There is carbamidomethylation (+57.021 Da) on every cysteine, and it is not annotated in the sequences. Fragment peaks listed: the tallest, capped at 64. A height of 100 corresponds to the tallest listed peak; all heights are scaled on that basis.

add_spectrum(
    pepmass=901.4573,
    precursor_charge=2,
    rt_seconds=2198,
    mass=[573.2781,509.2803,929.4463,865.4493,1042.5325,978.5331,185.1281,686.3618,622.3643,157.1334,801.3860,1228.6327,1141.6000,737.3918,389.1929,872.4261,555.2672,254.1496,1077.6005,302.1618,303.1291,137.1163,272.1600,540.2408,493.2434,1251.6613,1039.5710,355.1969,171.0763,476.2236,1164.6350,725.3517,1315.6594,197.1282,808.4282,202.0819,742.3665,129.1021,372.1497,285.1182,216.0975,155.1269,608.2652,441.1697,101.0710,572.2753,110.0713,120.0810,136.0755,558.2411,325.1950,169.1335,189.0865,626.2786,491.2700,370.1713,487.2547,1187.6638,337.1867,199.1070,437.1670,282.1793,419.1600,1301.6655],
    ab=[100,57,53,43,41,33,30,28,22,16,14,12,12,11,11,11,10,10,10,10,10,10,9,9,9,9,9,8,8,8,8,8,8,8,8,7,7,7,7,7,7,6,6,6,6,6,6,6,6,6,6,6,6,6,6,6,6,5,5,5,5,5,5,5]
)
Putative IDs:
1. LASTNSSVLGADLPSSM[Oxidation]K[Label:13C(6)15N(2)] | 0.99
Modifications: oxidation on M17 and a heavy SILAC label on K18; Chemical formula: C68[13C]6H128N18[15N]2O29S; Calculated mass: 1800.9019 Da; Precursor mass error: -1.0 ppm; Cleavages seen: 15 of 17; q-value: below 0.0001; From protein: Treacle protein (TCOF1, Q13428); Protein positions: 105-122; Organism: Homo sapiens
What each peak is: 155.13 (y1), 302.16 (y2), 389.19 (y3), 476.22 (y4), 573.28 (y5), 686.36 (y6), 801.39 (y7), 872.43 (y8), 929.45 (y9), 1042.53 (y10), 1141.60 (y11), 1228.63 (y12), 1315.66 (y13), 185.13 (b2), 272.16 (b3), 487.25 (b5), 137.12 (y1-18), 325.20 (y3-64), 509.28 (y5-64), 555.27 (y5-18), 622.36 (y6-64), 737.39 (y7-64), 808.43 (y8-64), 865.45 (y9-64), 978.53 (y10-64), 1077.60 (y11-64), 1164.64 (y12-64), 1251.66 (y13-64), 254.15 (b3-18), 355.20 (b4-18), 742.37 (b8-18), 157.13 (a2), 171.08 (internal ST-18), 189.09 (internal ST), 202.08 (internal NS), 216.10 (internal TN), 285.12 (internal STN-18), 303.13 (internal STN), 419.16 (internal PSSM[Oxidation])

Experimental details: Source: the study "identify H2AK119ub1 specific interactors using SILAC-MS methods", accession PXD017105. The biological material was derived from Homo sapiens. Sample details: strain: HEK293T; material: nuclear extract pull-down; extract: mononucleosome pull-down, in-gel digest; bait: H2AK119ub1 mononucleosome and unmodified H2A mononucleosome mixed. Proteins were digested with trypsin. Spectra were recorded on Q Exactive using HCD fragmentation.